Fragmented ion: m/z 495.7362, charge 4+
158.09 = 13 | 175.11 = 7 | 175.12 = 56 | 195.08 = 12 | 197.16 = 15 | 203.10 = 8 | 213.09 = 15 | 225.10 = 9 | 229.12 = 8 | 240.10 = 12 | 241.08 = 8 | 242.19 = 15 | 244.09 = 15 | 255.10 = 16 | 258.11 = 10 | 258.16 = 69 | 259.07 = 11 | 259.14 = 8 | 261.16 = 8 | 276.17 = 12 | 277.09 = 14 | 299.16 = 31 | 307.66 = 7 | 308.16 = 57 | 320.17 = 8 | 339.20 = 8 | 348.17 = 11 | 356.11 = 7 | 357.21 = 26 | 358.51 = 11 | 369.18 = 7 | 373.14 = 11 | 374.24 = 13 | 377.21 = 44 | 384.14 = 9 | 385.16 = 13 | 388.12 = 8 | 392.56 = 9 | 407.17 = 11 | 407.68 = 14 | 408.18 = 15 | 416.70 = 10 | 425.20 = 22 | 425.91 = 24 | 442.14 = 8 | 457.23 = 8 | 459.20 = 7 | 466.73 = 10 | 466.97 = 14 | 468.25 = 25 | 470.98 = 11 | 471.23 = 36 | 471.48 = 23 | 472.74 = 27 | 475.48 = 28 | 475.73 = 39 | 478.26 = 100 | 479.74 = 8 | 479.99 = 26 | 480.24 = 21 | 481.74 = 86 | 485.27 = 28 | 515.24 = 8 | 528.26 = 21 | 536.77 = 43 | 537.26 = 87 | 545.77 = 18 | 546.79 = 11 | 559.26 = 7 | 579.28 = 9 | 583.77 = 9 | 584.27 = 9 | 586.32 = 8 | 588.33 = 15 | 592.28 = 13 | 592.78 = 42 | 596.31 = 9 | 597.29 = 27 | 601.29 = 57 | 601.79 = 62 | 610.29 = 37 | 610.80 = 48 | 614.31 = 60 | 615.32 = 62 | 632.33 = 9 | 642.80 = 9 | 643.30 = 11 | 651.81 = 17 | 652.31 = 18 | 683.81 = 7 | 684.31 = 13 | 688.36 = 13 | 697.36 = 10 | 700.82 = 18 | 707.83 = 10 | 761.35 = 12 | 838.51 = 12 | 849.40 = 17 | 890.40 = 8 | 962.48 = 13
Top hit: KLDQEM(ox)EQLN(-nh3)HHTTTR
Est. probability: 0.75
Precursor neutral mass: 1978.916 Da
Peak identities:
158.09: y1-17
175.11: int TT-28
175.12: y1
203.10: int TT
229.12: int LD
240.10: int QE-18
242.19: b2
244.09: int DQ
258.11: int QE
258.16: y2-18
259.07: int EM(ox)-18
259.14: y2-17
276.17: y2
277.09: int EM(ox)
299.16: y5-18^2
307.66: b5^2
308.16: y5^2
339.20: b3-18
348.17: int LN(-nh3)H
357.21: b3
373.14: int DQE
377.21: y3
425.20: y7^2
468.25: b4-17
472.74: y8-18^2
478.26: y4
479.74: precursor-64^4
481.74: y8^2
485.27: b4
536.77: y9-18^2
537.26: y9-17^2
545.77: y9^2
586.32: a5
596.31: b5-18
597.29: b5-17
601.29: y10-18^2
601.79: y10-18^2 iso1
610.29: y10^2
610.80: y10^2 iso1
614.31: b5
615.32: y5
651.81: y11-64^2
652.31: y11-64^2 iso1
683.81: y11^2
697.36: b6-64
761.35: b6
849.40: y7
890.40: b7
962.48: y8

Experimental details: The sample is from Homo sapiens. Sample conditions: material: purified recombinant MRN complex with ATM and DNA; strain: Expi293F (expression host); treatment: BS3 crosslinking with 80 bp dsDNA, ATP and ATM; extract: in-gel trypsin digest. Proteolytic enzyme: trypsin. Analysis was carried out on Orbitrap Exploris 480. Fragment peaks have been charge-reduced to 1+ wherever their charge could be determined.